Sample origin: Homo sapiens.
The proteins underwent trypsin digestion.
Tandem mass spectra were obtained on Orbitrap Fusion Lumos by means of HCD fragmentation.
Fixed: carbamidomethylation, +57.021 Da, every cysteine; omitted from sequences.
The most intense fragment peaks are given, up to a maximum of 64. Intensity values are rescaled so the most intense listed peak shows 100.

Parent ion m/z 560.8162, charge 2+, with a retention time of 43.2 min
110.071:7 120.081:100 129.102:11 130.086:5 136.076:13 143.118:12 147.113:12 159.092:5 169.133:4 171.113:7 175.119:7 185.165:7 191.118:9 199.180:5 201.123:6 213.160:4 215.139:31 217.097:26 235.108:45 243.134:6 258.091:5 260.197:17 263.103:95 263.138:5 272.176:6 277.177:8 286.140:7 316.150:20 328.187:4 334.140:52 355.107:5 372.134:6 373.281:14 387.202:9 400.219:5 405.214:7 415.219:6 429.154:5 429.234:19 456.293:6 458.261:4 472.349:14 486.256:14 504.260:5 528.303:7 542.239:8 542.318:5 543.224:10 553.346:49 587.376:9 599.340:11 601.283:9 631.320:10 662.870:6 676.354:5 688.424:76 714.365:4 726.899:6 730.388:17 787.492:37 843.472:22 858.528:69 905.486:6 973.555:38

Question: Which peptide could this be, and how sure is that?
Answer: FDAVTDVIIK [99%]

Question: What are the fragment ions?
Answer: 120.081 (imm(F)); 129.102 (y1-18); 130.086 (y1-17); 143.118 (internal-AV-28); 147.113 (y1); 171.113 (internal-AV); 185.165 (internal-VI-28); 201.123 (internal-VT); 213.160 (internal-VI); 235.108 (a2); 260.197 (y2); 263.103 (b2); 286.140 (internal-DAV); 316.150 (internal-VTD); 328.187 (internal-DVI); 334.140 (b3); 373.281 (y3); 415.219 (internal-VTDV); 429.234 (internal-TDVI); 472.349 (y4); 587.376 (y5); 688.424 (y6); 787.492 (y7); 858.528 (y8); 973.555 (y9)